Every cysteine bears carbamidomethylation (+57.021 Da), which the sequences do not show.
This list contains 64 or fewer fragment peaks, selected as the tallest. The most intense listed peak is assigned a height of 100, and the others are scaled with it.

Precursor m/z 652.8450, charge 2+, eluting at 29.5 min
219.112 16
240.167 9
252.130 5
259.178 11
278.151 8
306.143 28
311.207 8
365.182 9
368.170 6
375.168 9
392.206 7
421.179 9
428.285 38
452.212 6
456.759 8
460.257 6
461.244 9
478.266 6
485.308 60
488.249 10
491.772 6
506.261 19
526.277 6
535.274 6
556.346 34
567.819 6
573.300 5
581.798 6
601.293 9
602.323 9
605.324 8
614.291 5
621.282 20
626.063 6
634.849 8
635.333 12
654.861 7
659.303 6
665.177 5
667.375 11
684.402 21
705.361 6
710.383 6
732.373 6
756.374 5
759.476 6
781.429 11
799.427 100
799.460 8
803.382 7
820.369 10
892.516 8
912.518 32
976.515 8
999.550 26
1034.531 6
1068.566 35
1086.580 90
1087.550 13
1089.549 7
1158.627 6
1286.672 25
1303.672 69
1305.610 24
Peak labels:
- y4, 428.285
- y5 +G, 485.308
- y6 +A, 556.346
- y7 +Q, 684.402
- y8 +D, 799.427
- y9 +L, 912.518
- y9++, 456.759
- y10 +S, 999.550
- y11 +S, 1086.580
- b2 +FA, 219.112
- b3 +S, 306.143
- b5 +SL, 506.261
- b6 +D, 621.282
- b8 +QA, 820.369
- b11 +GPI, 1087.550
- y7-NH3, 667.375
- y8-H2O, 781.429
- y10-NH3++, 491.772
- y11-H2O, 1068.566
- y11-NH3++, 535.274
- b4-H2O, 375.168
- b5-H2O, 488.249
- a3, 278.151
- a5, 478.266
Top candidate: FASSLDQAGPIAK (high, 99%)
Mods: none; Chemical formula: C58H93N15O19; Bond coverage: 9 of 12; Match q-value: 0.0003; Protein's organism: Caulobacter vibrioides; Precursor neutral mass: 1303.675 Da; Peptide ends: one end was not made by the enzyme

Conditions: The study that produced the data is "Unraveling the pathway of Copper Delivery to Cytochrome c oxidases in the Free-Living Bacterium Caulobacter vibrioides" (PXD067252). Sample: Caulobacter vibrioides NA1000. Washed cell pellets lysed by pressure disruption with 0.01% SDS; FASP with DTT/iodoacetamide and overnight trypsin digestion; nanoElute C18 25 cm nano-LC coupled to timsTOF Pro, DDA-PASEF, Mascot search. Digestion enzyme: trypsin. Instrument: timsTOF Pro.